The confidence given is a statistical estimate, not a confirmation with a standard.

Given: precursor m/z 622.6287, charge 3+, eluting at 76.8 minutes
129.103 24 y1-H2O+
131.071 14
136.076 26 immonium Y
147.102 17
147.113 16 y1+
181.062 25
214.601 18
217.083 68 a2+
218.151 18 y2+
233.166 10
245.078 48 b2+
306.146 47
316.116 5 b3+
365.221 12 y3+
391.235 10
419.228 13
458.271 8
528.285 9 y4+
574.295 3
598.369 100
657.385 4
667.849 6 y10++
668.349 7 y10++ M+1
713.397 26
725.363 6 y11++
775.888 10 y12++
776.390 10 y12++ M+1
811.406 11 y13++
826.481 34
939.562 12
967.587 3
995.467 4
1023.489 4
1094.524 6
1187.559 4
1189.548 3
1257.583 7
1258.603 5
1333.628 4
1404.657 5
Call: DEATDFERFQVYFAK
Chance of being right: 0.99
Modified residues: none
Error: +0.6 ppm
Intensity explained: 42%
Cleavages seen: 8 of 14
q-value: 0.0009
From protein: 60S ribosomal protein L14, putative (PF3D7_1431700, Q8ILE8)
Species: Plasmodium falciparum
Observed mass: 1864.864 Da
Residues whose order the peaks leave open: D1-E2, F6-V11

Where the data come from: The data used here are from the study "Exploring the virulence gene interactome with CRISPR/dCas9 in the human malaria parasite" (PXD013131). The sample derives from Plasmodium falciparum 3D7. The study identifies proteins associated with var virulence gene regulatory elements in Plasmodium falciparum by targeting a tagged, catalytically inactive Cas9 to var promoters or introns, cross-linking, and immunoprecipitating chromatin for label-free proteomics. A non-targeted dCas9 strain served as background control, with replicate immunoprecipitations per strain. Protein cleavage by trypsin. Acquisition details: instrument Q Exactive HF-X, fragmentation HCD.